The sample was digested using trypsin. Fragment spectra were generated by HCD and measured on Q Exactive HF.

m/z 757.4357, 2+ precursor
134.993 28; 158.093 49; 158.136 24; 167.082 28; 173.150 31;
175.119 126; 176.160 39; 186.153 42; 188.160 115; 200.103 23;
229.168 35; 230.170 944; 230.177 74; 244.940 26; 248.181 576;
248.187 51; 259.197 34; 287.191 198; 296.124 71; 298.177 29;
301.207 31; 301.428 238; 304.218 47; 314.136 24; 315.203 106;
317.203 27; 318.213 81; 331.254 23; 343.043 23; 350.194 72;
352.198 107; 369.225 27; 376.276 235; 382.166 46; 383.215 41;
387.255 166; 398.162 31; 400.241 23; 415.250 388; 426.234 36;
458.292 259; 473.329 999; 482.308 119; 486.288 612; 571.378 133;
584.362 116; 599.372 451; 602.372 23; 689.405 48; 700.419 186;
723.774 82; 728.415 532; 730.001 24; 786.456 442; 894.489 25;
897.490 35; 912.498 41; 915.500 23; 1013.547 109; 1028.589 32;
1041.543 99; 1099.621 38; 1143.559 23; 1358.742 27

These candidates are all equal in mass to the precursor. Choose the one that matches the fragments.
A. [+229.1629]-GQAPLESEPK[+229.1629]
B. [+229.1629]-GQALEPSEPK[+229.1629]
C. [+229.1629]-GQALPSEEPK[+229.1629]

B fits best. Ion matches (b and y): 11 for A, 15 for B and 12 for C.

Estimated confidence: 99%
Peak assignments: 200.103 internal QA; 230.170 cleaved tag; 259.197 a1; 287.191 b1; 296.124 internal EPS-H2O; 314.136 internal EPS; 376.276 y1; 387.255 a2; 415.250 b2; 458.292 a3; 473.329 y2; 486.288 b3; 571.378 a4; 584.362 y3-H2O; 599.372 b4; 602.372 y3; 689.405 y4; 700.419 a5; 728.415 b5; 786.456 y5; 894.489 b7-H2O; 897.490 y6-H2O; 912.498 b7; 915.500 y6; 1013.547 a8; 1028.589 y7; 1041.543 b8; 1099.621 y8